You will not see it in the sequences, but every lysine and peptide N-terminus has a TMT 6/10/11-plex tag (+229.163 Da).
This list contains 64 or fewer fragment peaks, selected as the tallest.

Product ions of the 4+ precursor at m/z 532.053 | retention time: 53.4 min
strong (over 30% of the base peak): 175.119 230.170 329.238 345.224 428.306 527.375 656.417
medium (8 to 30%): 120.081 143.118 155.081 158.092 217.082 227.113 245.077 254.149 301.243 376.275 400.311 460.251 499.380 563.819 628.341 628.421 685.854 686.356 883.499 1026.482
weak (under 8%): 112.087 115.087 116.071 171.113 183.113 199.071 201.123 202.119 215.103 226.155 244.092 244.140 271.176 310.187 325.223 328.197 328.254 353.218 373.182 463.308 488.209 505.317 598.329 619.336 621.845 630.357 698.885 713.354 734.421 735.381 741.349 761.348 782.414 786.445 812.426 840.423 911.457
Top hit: VVVEVDESRPGVVADGLR
Confidence: very strong
Other candidates: n/a
Modified residues: only the fixed ones
Elemental formula: C89[13C]4H158N25[15N]O30
Matched intensity: 83%
Cleavages seen: 14 of 17
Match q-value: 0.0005
Protein match: Late embryogenesis abundant protein ECP63-like domain-containing protein (KIW84_031478, A0A9D4XRX4)
Protein's organism: Pisum sativum
Observed mass: 2124.183 Da
Stretches of unproven order: S8-R9, V13-A14, G16-L17
What each peak is: 428.306 (b2) | 345.224 (y3) | 329.238 (b1) | 527.375 (b3) | 656.417 (b4) | 230.170 (whole tag) | 175.119 (y1) | 301.243 (a1) | 883.499 (y9) | 563.819 (y11^2) | 158.092 (y1-NH3) | 686.356 (y13^2 M+1) | 685.854 (y13^2) | 400.311 (a2) | 245.077 (int(DE)) | 143.118 (int(VA-CO)) | 628.341 (y12^2) | 155.081 (int(PG)) | 628.421 (a4) | 460.251 (y4) | 217.082 (int(ES)) | 499.380 (a3) | 254.149 (int(PGV)) | 112.087 (imm(R-NH3)) | 630.357 (y6) | 328.197 (y3-NH3) | 619.336 (y12-H2O^2) | 171.113 (int(VA)) | 786.445 (y8) | 215.103 (int(VD)) | 488.209 (int(DESR)) | 244.092 (int(ADG)) | 199.071 (int(ES-H2O)) | 373.182 (int(ESR)) | 271.176 (y2-NH3) | 244.140 (int(SR)) | 353.218 (int(PGVV)) | 698.885 (b11^2) | 621.845 (b9^2)

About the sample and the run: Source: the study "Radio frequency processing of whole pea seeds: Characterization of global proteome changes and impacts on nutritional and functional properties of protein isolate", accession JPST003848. Source species: Lathyrus oleraceus subsp. oleraceus. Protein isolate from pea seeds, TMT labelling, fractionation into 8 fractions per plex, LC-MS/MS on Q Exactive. The sample: material: seed protein isolate. The digestion used trypsin. Spectra were acquired by HCD fragmentation; the instrument was Q Exactive.